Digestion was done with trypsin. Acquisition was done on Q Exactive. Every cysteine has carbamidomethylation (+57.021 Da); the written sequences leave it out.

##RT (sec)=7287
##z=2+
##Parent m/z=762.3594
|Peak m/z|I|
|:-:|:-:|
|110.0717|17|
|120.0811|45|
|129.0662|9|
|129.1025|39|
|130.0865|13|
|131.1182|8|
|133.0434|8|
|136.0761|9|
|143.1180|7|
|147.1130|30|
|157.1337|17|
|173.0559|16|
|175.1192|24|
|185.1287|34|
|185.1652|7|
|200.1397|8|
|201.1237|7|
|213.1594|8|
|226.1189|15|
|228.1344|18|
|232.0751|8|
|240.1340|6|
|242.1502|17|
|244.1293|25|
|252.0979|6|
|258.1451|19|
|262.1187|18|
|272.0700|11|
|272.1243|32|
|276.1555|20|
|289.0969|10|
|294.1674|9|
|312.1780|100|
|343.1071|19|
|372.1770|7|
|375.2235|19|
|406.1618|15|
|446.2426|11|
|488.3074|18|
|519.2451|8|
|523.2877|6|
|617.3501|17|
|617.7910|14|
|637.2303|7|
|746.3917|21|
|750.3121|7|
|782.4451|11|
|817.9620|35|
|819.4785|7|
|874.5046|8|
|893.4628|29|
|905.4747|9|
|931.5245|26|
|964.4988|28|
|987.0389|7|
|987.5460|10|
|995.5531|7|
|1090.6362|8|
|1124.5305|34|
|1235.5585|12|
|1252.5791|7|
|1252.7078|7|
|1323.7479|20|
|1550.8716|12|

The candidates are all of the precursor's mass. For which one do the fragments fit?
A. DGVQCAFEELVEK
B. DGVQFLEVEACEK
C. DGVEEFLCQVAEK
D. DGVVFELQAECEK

DGVQCAFEELVEK, listed as A.

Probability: 0.99
Assignments:
120.08	F immonium
129.10	y1-18
130.09	y1-17
133.04	C(cam) immonium
147.11	y1
173.06	b2
244.13	a3
258.15	y2-18
272.12	b3
276.16	y2
372.18	int EEL
375.22	y3
406.16	int FEE
488.31	y4
519.25	int FEEL
617.35	y5
617.79	y10-18^2
746.39	y6
893.46	y7
964.50	y8
1124.53	y9
1235.56	y10-17
1252.58	y10